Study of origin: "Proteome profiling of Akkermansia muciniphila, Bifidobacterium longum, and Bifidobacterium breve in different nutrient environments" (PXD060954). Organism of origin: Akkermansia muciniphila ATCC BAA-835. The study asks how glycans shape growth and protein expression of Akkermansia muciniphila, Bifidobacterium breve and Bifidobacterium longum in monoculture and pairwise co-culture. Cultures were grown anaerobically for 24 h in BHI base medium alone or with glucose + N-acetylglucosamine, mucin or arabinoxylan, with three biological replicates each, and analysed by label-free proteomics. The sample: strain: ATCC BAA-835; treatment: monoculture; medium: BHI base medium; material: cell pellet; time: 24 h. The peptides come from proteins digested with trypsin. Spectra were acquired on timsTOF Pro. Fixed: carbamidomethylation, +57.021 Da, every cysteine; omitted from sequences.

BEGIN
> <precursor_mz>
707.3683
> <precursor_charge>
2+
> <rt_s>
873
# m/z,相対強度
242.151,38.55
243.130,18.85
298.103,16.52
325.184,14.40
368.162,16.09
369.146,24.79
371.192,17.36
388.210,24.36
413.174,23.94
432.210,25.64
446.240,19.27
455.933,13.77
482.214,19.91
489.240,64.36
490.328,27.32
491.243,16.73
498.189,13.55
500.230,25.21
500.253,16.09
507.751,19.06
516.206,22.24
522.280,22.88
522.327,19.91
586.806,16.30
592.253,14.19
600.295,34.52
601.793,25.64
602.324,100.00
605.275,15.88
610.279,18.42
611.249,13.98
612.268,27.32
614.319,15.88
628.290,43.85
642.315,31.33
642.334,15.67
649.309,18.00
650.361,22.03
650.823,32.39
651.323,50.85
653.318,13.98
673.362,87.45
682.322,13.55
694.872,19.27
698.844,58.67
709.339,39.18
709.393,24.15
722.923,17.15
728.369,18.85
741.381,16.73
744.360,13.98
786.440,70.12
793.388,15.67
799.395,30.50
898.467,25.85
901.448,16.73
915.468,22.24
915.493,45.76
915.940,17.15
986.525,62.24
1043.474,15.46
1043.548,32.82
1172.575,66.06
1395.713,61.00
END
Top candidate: IQEGAELALGGEAR
ID confidence: firm
Formula: C59H100N18O22 | Precursor mass error: -2.8 ppm | Explained intensity: 51% | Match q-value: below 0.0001
Matched peaks:
b2: 242.151
b3: 371.192
y5: 489.240
y11++: 522.280
y12++: 586.806
a6: 600.295
y6: 602.324
b6-H2O: 610.279
b6: 628.290
y13-NH3++: 642.315
y13++: 650.823
y13++ 13C: 651.323
y7: 673.362
prec-NH3++: 698.844
b7: 741.381
y8: 786.440
y9-NH3: 898.467
y9: 915.493
y10: 986.525
y11: 1043.548
y12: 1172.575